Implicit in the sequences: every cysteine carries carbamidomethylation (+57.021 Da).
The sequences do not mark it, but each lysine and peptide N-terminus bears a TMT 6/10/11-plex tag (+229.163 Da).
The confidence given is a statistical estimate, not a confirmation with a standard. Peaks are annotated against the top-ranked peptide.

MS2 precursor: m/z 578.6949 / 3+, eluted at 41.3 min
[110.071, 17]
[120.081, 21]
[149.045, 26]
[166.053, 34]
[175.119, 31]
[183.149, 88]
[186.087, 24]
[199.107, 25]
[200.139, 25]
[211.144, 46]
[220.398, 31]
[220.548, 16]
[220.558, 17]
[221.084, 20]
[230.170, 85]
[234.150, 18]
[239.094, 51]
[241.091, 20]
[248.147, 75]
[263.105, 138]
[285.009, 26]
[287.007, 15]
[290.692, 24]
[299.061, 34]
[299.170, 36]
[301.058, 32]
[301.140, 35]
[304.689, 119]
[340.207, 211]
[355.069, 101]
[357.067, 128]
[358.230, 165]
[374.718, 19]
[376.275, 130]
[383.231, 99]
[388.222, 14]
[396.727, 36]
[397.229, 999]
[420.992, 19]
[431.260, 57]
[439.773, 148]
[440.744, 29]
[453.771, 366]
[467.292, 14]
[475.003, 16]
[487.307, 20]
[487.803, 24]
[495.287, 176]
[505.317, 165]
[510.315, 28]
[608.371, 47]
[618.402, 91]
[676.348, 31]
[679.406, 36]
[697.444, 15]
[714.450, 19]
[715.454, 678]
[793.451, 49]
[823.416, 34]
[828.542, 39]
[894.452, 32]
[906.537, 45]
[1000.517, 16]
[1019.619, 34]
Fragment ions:
110.071: H immonium
183.149: internal-LP-CO
186.087: internal-AN
211.144: internal-LP
230.170: intact tag
248.147: b3^2
299.170: internal-IAN
304.689: b4^2
340.207: b5^2
358.230: b2
376.275: y1
388.222: b6-H2O^2
397.229: b6^2
453.771: b7^2
467.292: a3
487.307: y2-H2O
495.287: b3
505.317: y2
510.315: b8^2
608.371: b4
618.402: y3
679.406: b5
697.444: y4-H2O
715.454: y4
793.451: b6
828.542: y5
906.537: b7
1019.619: b8
Candidates:
1) GAHIANLLPLEK	99%
Molecular formula: C74[13C]8H138N18[15N]2O20
Calculated mass: 1733.0605 Da
Precursor mass error: +1.3 ppm
Protein match: DNA gyrase subunit A (gyrA, A0A6P1ZJT4)
Protein's organism: Oceanidesulfovibrio marinus
Stretches of unproven order: G1-A2

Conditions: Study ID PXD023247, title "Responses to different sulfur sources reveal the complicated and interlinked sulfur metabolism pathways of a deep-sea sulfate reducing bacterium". The sample under study is from Oceanidesulfovibrio marinus. Experimental condition: run type: fraction series; strain: CS1; material: cells. Proteins were cut into peptides with trypsin. MS/MS on Q Exactive Plus, fragmentation by HCD.